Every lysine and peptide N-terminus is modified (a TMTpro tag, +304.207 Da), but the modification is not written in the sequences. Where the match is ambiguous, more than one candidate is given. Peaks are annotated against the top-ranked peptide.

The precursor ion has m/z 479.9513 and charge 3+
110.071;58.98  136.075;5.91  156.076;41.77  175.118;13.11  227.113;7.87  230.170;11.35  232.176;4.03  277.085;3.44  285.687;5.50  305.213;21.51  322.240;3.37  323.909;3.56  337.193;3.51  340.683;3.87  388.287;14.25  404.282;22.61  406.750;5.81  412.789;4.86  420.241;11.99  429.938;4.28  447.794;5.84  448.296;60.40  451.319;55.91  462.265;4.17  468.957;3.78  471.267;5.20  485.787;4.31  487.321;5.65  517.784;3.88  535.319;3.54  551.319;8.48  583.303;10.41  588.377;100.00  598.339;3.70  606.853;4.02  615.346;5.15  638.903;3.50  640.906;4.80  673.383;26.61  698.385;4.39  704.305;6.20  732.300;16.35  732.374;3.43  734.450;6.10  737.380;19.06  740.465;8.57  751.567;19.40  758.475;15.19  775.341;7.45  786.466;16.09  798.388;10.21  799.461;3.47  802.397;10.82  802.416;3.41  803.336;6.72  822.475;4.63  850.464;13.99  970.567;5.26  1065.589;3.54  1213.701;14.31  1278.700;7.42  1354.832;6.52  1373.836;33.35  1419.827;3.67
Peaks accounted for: y1+ = 451.319, y2+ = 588.377, y4+ = 758.475, y6++ = 517.784, b1+ = 404.282, b2+ = 551.319, b4+ = 737.380, b5+ = 850.464, y6-CH4SO+ = 970.567, y6-CH4SO++ = 485.787, b2-CH4SO+ = 487.321, b4-CH4SO+ = 673.383, b5-CH4SO+ = 786.466, a5+ = 822.475, imm H = 110.071, intact tag = 305.213
Rank 1: VM(+15.99)EGIHK
Probability: 99%
Other contenders: nothing close
Calculated monoisotopic mass: 1436.8307 Da; Bond coverage: 6 of 6; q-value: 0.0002; Source protein: Molybdenum cofactor biosynthesis protein 1 (Mocs1, Q5RKZ7); Species: Mus musculus

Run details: The sample was obtained from Mus musculus. Conditions of this sample: strain: C57BL/6J; genotype: wild type; mixed in run: ages 6, 15, 24 and 30 months. Enzyme: trypsin. The instrument used was Orbitrap Fusion Lumos.